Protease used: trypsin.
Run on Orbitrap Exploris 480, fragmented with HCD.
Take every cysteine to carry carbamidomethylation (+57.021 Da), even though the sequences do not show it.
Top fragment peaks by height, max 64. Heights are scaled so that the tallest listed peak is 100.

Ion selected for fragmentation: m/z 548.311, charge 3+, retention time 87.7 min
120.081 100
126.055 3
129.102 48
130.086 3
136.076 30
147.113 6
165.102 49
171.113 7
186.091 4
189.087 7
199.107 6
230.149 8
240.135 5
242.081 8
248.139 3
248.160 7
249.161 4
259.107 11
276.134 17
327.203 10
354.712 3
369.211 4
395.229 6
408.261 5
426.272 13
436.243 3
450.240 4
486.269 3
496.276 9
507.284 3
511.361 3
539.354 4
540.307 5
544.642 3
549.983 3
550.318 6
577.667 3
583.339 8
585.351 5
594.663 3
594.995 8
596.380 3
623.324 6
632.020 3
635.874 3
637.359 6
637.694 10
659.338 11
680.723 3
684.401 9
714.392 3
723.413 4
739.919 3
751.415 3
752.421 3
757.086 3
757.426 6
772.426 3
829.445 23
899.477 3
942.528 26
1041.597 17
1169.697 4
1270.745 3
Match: FQPTKVLGIYTFTK (confident, 99%)
Modifications: none
Elemental formula: C80H123N17O20
Explained intensity: 66%
Cleavages seen: 12 of 13
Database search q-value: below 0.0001
Observed mass: 1641.911 Da
Peak labels: y1 = 147.113, y2 = 248.160, y3 = 395.229, y4 = 496.276, y5 = 659.338, y6 = 772.426, y7 = 829.445, y8 = 942.528, y9 = 1041.597, y10 = 1169.697, y10^2 = 585.351, y11 = 1270.745, y11^2 = 635.874, y12^2 = 684.401, b2 = 276.134, y1-H2O = 129.102, y1-NH3 = 130.086, y2-H2O = 230.149, b2-NH3 = 259.107, a2 = 248.139, LG internal = 171.113, PT internal = 199.107, PTK internal = 327.203, PTKV internal = 426.272, PTKVL internal = 539.354, PTKVLG internal = 596.380, immonium F = 120.081, immonium Y = 136.076